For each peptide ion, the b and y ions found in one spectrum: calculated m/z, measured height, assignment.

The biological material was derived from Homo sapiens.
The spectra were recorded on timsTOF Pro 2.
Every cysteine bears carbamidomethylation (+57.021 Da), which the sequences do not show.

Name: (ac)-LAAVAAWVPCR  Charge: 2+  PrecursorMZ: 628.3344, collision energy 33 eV
(397.245,0.32) [b4] (531.271,0.32) [y4]
(788.387,0.61) [y6] (824.466,0.69) [b8]
(859.424,1.00) [y7] (958.493,0.99) [y8]
(1029.530,0.36) [y9]

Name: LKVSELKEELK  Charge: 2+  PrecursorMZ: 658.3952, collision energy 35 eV
(242.186,0.36) [b2] (260.197,0.70) [y2]
(341.255,1.00) [b3] (389.239,0.63) [y3]
(428.287,0.33) [b4] (518.282,0.15) [y4]
(557.329,0.22) [b5] (646.377,0.69) [y5]
(670.413,0.31) [b6] (759.461,0.63) [y6]
(888.504,0.15) [y7] (927.551,0.30) [b8]
(975.536,0.97) [y8] (1056.594,0.73) [b9]
(1074.604,0.98) [y9] (1169.678,0.15) [b10]
(1202.699,0.18) [y10]

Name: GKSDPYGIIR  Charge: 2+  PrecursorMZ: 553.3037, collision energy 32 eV
(288.203,0.09) [y2] (388.183,1.00) [b4]
(401.287,0.16) [y3] (458.309,0.33) [y4]
(621.372,0.22) [y5] (718.425,0.79) [y6]
(833.452,0.29) [y7] (920.484,0.56) [y8]

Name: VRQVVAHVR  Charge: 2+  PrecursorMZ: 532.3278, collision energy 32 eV
(384.235,0.73) [b3] (482.283,0.20) [y4]
(483.304,0.34) [b4] (581.352,0.64) [y5]
(582.372,0.61) [b5] (653.409,0.44) [b6]
(680.420,1.00) [y6] (790.468,0.16) [b7]
(808.479,0.36) [y7]

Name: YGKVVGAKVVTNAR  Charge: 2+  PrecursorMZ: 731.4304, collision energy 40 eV
(349.187,0.69) [b3] (448.255,0.81) [b4]
(461.247,0.85) [y4] (547.324,0.55) [b5]
(560.315,0.52) [y5] (659.383,0.51) [y6]
(675.382,0.22) [b7] (787.478,0.73) [y7]
(803.477,0.32) [b8] (858.516,0.15) [y8]
(902.546,0.29) [b9] (915.537,1.00) [y9]
(1014.605,0.79) [y10] (1113.674,0.47) [y11]
(1287.742,0.60) [b13]

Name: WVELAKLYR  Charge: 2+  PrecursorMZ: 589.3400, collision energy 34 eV
(286.155,1.00) [b2] (338.182,0.79) [y2]
(415.198,0.56) [b3] (451.266,0.78) [y3]
(579.361,0.56) [y4] (650.398,0.95) [y5]
(763.482,0.56) [y6] (892.525,0.96) [y7]
(991.594,0.43) [y8]

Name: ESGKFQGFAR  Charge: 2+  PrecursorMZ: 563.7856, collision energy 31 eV
(450.246,0.62) [y4] (549.267,0.68) [b5]
(578.305,0.94) [y5] (725.373,0.60) [y6]
(734.347,1.00) [b7] (881.415,0.15) [b8]
(910.489,0.31) [y8]